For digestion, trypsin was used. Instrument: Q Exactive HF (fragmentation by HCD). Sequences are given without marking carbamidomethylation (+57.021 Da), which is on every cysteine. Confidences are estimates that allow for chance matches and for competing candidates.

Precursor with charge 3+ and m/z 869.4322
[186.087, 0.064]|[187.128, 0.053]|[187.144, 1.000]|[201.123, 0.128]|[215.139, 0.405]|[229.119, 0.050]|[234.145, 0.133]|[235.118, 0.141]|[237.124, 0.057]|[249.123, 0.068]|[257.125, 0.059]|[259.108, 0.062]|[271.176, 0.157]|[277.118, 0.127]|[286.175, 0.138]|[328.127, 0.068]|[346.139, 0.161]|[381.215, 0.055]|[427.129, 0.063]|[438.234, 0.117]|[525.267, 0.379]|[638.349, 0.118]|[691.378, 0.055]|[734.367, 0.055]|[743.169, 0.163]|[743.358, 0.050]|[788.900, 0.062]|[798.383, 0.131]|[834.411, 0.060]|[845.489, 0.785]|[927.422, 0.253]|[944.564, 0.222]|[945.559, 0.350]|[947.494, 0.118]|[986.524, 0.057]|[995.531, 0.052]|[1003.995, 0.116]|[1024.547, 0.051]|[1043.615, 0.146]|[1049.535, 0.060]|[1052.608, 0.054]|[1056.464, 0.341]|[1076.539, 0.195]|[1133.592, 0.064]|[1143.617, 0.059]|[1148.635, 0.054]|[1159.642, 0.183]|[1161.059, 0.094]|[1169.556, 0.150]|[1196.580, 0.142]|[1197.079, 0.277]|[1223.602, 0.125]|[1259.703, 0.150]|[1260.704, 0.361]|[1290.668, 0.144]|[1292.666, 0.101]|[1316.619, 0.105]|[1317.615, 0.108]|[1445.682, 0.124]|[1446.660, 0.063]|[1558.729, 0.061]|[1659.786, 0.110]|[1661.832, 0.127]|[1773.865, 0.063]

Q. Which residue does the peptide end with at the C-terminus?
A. Lysine, symbol K.

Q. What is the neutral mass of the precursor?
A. The m/z less the proton mass (1.00728), all multiplied by 3, is 2605.275 Da.

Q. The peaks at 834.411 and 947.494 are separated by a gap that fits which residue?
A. Measured gap 113.083 versus residue mass 113.084: a match to leucine or isoleucine (L/I).

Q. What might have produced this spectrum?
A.
1) TLAANEPHLTLEFLEECISGFSK (99%)

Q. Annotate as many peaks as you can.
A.
* 187.144 = a(2)
* 215.139 = b(2)
* 525.267 = y(5)
* 1056.464 = y(9)
* 1197.079 = y(21) 2+ 13C
* 927.422 = y(8)
* 1169.556 = y(10)
* 1290.668 = b(12)
* 1196.580 = y(21) 2+
* 235.118 = internal-PH
* 286.175 = b(3)
* 234.145 = y(2)
* 798.383 = y(7)
* 201.123 = internal-IS
* 277.118 = internal-EF
* 947.494 = b(9)
* 638.349 = y(6)
* 438.234 = y(4)
* 1003.995 = y(17) 2+
* 1659.786 = y(14)
* 1317.615 = y(11) 13C
* 1316.619 = y(11)
* 1161.059 = y(20) 2+
* 249.123 = internal-EF-CO
* 186.087 = internal-AN
* 259.108 = internal-EF-H2O
* 1558.729 = y(13)
* 834.411 = b(8)
* 257.125 = internal-AAN
* 1143.617 = b(11)-H2O
* 381.215 = y(3)
* 691.378 = internal-PHLTLE